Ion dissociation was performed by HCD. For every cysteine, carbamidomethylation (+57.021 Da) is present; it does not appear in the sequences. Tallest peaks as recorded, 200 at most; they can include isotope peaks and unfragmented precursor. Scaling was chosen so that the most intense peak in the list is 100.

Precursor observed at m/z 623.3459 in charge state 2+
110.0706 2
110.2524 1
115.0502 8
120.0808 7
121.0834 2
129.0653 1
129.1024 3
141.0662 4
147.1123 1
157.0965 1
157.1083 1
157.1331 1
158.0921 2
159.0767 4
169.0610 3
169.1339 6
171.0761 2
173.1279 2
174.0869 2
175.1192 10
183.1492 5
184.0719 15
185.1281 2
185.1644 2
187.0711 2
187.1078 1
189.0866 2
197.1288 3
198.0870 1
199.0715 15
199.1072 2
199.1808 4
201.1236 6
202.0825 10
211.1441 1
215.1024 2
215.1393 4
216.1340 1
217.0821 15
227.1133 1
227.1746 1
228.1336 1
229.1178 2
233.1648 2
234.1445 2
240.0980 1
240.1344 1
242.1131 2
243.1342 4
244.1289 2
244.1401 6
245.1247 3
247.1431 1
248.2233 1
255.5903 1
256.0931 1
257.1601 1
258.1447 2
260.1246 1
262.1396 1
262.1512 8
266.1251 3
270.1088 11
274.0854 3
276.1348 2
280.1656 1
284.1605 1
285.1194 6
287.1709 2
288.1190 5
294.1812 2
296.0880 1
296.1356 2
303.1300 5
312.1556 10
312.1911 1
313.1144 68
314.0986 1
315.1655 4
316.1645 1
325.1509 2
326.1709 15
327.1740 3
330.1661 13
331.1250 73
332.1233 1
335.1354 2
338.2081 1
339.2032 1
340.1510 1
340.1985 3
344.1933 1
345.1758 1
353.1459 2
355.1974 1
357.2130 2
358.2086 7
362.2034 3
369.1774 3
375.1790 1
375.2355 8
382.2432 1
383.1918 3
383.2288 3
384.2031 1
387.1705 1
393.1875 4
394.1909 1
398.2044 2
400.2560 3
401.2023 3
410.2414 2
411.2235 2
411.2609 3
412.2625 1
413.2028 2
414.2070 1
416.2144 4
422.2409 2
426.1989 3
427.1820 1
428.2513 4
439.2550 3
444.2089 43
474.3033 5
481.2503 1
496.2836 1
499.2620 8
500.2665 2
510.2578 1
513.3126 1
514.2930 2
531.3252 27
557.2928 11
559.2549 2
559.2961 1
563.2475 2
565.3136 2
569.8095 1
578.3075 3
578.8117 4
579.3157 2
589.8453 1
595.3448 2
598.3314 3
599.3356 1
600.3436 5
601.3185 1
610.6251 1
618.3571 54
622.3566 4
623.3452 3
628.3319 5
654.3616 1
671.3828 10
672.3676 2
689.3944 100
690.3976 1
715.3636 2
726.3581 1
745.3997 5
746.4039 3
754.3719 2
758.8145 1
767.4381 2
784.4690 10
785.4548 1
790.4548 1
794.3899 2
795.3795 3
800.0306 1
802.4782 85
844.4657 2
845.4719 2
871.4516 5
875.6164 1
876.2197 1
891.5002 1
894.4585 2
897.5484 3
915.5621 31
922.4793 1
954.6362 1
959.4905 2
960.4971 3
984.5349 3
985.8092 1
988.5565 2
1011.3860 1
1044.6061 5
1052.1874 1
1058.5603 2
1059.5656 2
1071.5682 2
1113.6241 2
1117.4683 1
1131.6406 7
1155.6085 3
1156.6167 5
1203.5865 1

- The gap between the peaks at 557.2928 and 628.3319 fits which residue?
  Between the peaks lies a gap of 71.0391, matching alanine (A), for which the residue mass is 71.0371.

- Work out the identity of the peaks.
  175.12 [y1], 262.15 [y2], 375.24 [y3], 474.30 [y4], 531.33 [y5], 618.36 [y6], 689.39 [y7], 802.48 [y8], 915.56 [y9], 1044.61 [y10], 1131.64 [y11], 115.05 [b1], 202.08 [b2], 331.13 [b3], 444.21 [b4], 557.29 [b5], 628.33 [b6], 715.36 [b7], 871.45 [b9], 984.53 [b10], 1071.57 [b11], 157.11 [y1-H2O], 158.09 [y1-NH3], 244.14 [y2-H2O], 245.12 [y2-NH3], 358.21 [y3-NH3], 513.31 [y5-H2O], 600.34 [y6-H2O], 671.38 [y7-H2O], 672.37 [y7-NH3], 784.47 [y8-H2O], 785.45 [y8-NH3], 897.55 [y9-H2O], 1113.62 [y11-H2O], 184.07 [b2-H2O], 313.11 [b3-H2O], 426.20 [b4-H2O], 754.37 [b8-H2O], 174.09 [a2], 303.13 [a3], 416.21 [a4], 623.35 [precursor++], 129.10 [int(GV-CO)], 141.07 [int(AS-H2O)], 157.10 [int(GV)], 157.13 [int(LA-CO)], 159.08 [int(AS)], 173.13 [int(LS-CO)], 185.13 [int(LA)], 189.09 [int(SE-CO)], 199.07 [int(SE-H2O)], 199.18 [int(LL-CO)], 201.12 [int(LS)], 215.14 [int(EL-CO)], 217.08 [int(SE)], 227.17 [int(LL)], 243.13 [int(EL)], 244.13 [int(SGV)], 312.16 [int(SEL-H2O)], 315.17 [int(ASGV)], 330.17 [int(SEL)], 357.21 [int(SGVL)], 690.40 [y7 M+1]

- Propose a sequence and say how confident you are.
  (+43.01)-ASELLASGVLSR 99%